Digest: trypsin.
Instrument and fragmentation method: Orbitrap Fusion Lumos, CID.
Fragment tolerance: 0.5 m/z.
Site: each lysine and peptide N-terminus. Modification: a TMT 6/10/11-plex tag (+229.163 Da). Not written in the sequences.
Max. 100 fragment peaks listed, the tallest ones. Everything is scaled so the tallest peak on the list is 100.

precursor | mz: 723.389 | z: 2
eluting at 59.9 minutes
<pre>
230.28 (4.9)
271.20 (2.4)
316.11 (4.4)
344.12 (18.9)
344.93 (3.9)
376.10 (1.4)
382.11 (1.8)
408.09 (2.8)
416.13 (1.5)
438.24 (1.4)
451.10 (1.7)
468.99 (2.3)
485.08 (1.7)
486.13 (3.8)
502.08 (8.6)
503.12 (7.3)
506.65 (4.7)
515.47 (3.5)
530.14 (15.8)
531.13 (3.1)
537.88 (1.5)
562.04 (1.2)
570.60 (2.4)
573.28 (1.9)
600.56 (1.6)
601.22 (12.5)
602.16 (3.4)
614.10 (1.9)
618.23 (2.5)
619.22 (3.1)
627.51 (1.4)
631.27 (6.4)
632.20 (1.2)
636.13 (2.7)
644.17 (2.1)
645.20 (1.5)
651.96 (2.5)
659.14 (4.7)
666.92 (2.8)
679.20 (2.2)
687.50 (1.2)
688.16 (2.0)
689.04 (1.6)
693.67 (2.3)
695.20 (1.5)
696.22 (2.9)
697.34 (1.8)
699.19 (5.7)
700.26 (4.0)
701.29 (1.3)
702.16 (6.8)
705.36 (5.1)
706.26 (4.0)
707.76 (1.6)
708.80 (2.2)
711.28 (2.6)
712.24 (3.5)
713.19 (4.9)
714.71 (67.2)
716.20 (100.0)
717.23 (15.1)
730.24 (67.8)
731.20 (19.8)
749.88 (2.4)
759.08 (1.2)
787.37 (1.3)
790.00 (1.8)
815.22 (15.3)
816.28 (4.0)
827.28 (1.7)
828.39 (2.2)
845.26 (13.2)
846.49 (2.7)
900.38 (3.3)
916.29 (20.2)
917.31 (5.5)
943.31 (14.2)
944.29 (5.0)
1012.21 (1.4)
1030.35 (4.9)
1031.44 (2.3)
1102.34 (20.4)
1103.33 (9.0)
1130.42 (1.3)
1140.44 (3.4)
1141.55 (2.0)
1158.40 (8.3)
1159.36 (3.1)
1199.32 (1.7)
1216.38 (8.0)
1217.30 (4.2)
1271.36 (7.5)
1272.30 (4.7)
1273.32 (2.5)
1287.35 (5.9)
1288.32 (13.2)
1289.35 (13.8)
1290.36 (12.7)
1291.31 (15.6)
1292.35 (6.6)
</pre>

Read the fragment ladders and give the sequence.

Charge 2+ and m/z 723.389 put the neutral mass of the precursor at 1444.763 Da.

Starting from water plus a proton (19.018), the y series reads from the C-terminus:
y? 416.13: +397.11 = unidentified residues
y? 503.12: +86.99 = S
y? 631.27: +128.15 = Q
y? 730.24: +98.97 = V
y? 845.26: +115.02 = D
y? 916.29: +71.03 = A
y? 1102.34: +186.05 = W
Last y -> MH+ (whole peptide): 343.43 = N with the terminal +229.16

b ladder, starting at 1.007 for a proton, read from the N-terminus:
b1 344.12: +343.11 = N with the terminal +229.16
b2 530.14: +186.02 = W
b3 601.22: +71.08 = A
b4 716.20: +114.98 = D
b5 815.22: +99.02 = V
b6 943.31: +128.09 = Q
b7 1030.35: +87.04 = S
b8 1158.40: +128.05 = Q
The last b ion falls 269.36 short of MH+ minus water, which corresponds to maybe L/I + R; order not shown

Putting the steps together: NWADVQSQ[gap 269.36]. This is not a full sequence.

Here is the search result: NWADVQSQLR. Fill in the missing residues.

269.36: LR, 269.185 by calculation
The whole peptide comes to 1444.763 Da, against 1444.763 measured.

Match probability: 0.99
Peak annotations: y3 (416.13); y4 (503.12); y5 (631.27); y6 (730.24); y7 (845.26); y8 (916.29); y9 (1102.34); b1 (344.12); b2 (530.14); b3 (601.22); b4 (716.20); b5 (815.22); b6 (943.31); b7 (1030.35); b8 (1158.40); y4-NH3 (486.13); y6-H2O (712.24); y6-NH3 (713.19); b4-NH3 (699.19); b8-H2O (1140.44); a2 (502.08); prec-H2O(2+) (714.71); b2 isotope (531.13); b3 isotope (602.16); y5 isotope (632.20); b4 isotope (717.23); y6 isotope (731.20); b5 isotope (816.28); y8 isotope (917.31); b6 isotope (944.29); b7 isotope (1031.44); y9 isotope (1103.33); b8-H2O isotope (1141.55); b8 isotope (1159.36)